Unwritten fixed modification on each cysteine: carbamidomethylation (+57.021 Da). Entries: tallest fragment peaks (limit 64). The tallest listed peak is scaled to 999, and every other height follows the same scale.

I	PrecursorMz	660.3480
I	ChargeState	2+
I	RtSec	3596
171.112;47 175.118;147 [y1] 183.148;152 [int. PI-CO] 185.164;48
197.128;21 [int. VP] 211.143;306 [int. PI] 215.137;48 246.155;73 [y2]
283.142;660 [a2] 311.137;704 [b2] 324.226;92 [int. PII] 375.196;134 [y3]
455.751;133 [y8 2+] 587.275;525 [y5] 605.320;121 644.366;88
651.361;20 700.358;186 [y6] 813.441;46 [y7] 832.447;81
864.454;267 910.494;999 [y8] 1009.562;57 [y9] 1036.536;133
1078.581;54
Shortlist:
1) YFVPIIPDEAR [0.90]
Modified residues: none
Formula: C63H94N14O17
Monoisotopic mass: 1318.6921 Da
Precursor error: -8.1 ppm
Explained intensity: 82%
Cleavages seen: 8 of 10
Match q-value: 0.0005
Order not fixed by the main ion series: Y1-F2, P7-D8

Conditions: The enzyme used for digestion was trypsin. Analysis was carried out on Q Exactive HF.